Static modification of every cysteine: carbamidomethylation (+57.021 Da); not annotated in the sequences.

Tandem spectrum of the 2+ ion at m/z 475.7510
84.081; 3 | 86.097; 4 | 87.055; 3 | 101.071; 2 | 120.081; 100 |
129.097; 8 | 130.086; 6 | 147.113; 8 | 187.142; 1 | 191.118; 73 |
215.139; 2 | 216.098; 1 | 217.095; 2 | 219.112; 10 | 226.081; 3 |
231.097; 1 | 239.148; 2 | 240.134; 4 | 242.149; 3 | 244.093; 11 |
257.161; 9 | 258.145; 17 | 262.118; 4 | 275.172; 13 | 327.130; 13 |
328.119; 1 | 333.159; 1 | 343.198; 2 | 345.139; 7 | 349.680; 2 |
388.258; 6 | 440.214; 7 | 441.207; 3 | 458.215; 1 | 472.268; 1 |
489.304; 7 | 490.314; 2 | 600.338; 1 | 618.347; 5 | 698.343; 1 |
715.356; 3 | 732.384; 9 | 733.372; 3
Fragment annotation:
* 84.081 = Imm-K-NH3
* 86.097 = Imm-L/I
* 87.055 = Imm-N
* 101.071 = Imm-Q
* 120.081 = Imm-F
* 130.086 = y1-NH3
* 147.113 = y1
* 191.118 = a2
* 215.139 = int TI
* 216.098 = int NE-CO
* 219.112 = b2
* 226.081 = int NE-H2O
* 231.097 = int ET
* 242.149 = int IQ
* 244.093 = int NE
* 257.161 = y2-H2O
* 258.145 = y2-NH3
* 262.118 = int FN
* 275.172 = y2
* 327.130 = int NET-H2O
* 333.159 = b3
* 343.198 = int TIQ
* 345.139 = int NET
* 388.258 = y3
* 472.268 = y4-NH3
* 489.304 = y4
* 600.338 = y5-H2O
* 618.347 = y5
* 715.356 = y6-NH3
* 732.384 = y6
Ranking: {"AFNETIQK": "99%"}
Chemical formula: C42H67N11O14
Calculated mass: 949.4869 Da
Share of listed intensity explained: 90%
Organism: Streptococcus pneumoniae
Precursor neutral mass: 949.487 Da
Residues whose order the peaks leave open: A1-F2

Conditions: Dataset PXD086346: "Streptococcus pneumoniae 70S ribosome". Sample source (organism): Streptococcus pneumoniae TIGR4. Enzyme used for proteolysis: trypsin. The spectra were recorded on Q Exactive HF.